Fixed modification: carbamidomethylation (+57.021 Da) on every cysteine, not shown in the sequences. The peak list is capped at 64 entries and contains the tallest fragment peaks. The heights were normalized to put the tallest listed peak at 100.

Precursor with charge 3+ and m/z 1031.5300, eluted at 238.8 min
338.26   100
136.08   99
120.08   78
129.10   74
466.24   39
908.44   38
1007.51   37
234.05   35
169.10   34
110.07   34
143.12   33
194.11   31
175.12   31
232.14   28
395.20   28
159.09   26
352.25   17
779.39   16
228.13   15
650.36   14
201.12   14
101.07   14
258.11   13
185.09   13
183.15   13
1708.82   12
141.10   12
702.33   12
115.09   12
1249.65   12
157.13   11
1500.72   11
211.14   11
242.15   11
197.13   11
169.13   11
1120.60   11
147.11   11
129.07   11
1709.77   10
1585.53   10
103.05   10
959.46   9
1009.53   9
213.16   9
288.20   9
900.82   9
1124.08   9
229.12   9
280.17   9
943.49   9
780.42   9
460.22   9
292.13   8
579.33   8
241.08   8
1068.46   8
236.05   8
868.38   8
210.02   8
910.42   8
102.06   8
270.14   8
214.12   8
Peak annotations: 136.08 is immonium Y | 466.24 is y4 | 908.44 is y8 | 1007.51 is y9 | 175.12 is y1 | 232.14 is y2 | 395.20 is y3 | 779.39 is y7 | 650.36 is y6 | 101.07 is immonium Q | 1249.65 is y11 | 1120.60 is y10 | 780.42 is b8-H2O | 460.22 is int PAYQ | 292.13 is int AYG | 579.33 is y5 | 102.06 is immonium E | 214.12 is int AAA
Best candidate: ATTNPSLILAAAQMPAYQELVEEAIAYGR at M+1, 0.85
Monoisotopic mass: 3090.5696 Da
Share of listed intensity explained: 33%
Backbone bonds with an ion: 11 of 28
From protein: Transaldolase (TALDO1, P37837)
Protein positions: 42-70
Organism: Homo sapiens
Measured neutral mass: 3091.568 Da (M+1 peak)
Residues the ladder does not order: A1-Q18

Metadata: Taxonomy: Homo sapiens. The sample: material: peripheral blood mononuclear cells; treatment: untreated control; extract: cytoplasmic proteins; method: LC-MS/MS, Q Exactive. Precursors were fragmented using HCD.